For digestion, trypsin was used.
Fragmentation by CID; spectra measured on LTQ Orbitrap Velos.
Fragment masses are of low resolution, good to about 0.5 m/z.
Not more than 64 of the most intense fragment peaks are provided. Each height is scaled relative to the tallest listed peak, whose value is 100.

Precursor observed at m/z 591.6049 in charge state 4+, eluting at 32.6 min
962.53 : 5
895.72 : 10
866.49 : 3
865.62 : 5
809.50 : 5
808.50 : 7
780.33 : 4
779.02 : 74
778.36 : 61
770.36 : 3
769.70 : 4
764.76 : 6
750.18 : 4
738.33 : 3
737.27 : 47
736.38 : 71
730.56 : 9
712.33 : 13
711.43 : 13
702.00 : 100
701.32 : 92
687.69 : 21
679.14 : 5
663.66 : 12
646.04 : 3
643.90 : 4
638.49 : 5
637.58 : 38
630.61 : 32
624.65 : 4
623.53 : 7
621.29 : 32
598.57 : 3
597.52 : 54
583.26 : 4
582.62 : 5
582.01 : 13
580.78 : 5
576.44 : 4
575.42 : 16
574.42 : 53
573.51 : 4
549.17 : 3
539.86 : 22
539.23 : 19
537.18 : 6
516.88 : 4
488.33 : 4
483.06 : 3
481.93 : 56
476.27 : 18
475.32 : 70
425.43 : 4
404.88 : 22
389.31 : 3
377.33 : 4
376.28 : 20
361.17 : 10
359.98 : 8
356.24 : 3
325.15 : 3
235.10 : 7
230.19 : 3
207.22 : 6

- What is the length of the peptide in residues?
  Its length is 14 residues.

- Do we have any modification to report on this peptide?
  Yes. Reportable: a TMT 6/10/11-plex tag on the N-terminus, N-ethylmaleimide on C1, a TMT 6/10/11-plex tag on K4 and a TMT 6/10/11-plex tag on K14.

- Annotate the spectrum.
  y(1) (376.28); y(2) (475.32); y(3) (574.42); y(4) (711.43); y(5) (808.50); y(5)^2 (404.88); y(6) (865.62); y(7) (962.53); y(7)^2 (481.93); y(10)^2 (643.90); b(6)^2 (637.58); b(7)^2 (701.32); b(9)^2 (778.36); b(11)^2 (895.72); b(11)^3 (597.52); b(12)^3 (630.61); b(13)^3 (663.66); b(2)-H2O or b(4)^2 (539.23); y(1)+i (377.33); y(2)+i (476.27); y(3)+i (575.42); y(5)+i (809.50); y(6)+i (866.49)

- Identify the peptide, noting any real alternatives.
  (tmt)-C(nem)VYK(tmt)PVQPGPHVVK(tmt) [secure]